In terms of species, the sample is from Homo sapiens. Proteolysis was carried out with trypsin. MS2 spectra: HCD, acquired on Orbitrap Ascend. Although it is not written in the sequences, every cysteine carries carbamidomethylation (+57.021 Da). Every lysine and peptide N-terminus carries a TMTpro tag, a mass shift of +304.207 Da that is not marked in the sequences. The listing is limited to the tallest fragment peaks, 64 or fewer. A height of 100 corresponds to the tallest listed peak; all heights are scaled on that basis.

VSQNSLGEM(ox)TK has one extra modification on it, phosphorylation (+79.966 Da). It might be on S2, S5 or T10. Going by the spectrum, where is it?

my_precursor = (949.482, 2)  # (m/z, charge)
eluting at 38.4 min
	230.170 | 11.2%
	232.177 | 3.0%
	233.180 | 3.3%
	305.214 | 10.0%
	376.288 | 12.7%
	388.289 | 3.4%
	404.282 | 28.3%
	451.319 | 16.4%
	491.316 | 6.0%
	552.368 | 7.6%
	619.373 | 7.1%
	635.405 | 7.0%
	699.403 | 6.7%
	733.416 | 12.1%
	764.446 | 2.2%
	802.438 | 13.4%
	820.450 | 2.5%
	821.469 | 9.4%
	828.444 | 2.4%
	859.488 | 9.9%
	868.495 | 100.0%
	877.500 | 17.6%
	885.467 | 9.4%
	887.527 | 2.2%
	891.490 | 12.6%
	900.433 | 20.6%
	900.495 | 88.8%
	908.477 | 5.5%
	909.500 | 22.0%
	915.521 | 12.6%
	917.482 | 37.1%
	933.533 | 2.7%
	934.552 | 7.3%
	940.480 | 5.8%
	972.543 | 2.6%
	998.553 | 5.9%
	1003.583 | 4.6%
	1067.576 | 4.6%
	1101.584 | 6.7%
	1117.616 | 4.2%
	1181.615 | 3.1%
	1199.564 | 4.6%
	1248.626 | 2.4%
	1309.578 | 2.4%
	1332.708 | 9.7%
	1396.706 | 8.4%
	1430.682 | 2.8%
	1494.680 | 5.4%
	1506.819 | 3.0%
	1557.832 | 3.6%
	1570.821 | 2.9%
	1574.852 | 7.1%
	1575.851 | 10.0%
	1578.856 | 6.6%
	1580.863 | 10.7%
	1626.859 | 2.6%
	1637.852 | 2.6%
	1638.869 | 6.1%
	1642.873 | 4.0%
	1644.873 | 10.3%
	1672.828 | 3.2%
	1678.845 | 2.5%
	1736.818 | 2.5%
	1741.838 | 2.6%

The site turns out to be S5: VSQNS(ph)LGEM(ox)TK. Ion(s) b2 at 491.316, b3 at 619.373 and b4 at 733.416: match for S5, no match for S2. S5 accounts for y2 at 552.368, y3 at 699.403 and y5 at 885.467, which T10 cannot do.

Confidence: confident
Annotated peaks: y1 451.32, y2 552.37, y3 699.40, y4 828.44, y5 885.47, y6 998.55, y10 1494.68, b1 404.28, b2 491.32, b3 619.37, b4 733.42, b8 1199.56, y3-CH4SO 635.41, y4-CH4SO 764.45, y5-CH4SO 821.47, y6-CH4SO 934.55, y7-H3PO4 1067.58, y8-H3PO4 1181.62, y10-H3PO4 1396.71, y10-CH4SO 1430.68, b5-H3PO4 802.44, b6-H3PO4 915.52, b7-H3PO4 972.54, b8-H3PO4 1101.58, b9-H3PO4 1248.63, a1 376.29, prec-H3PO4++ 900.50, prec-CH4SO++ 917.48, prec-H2O++ 940.48, tag ion 305.21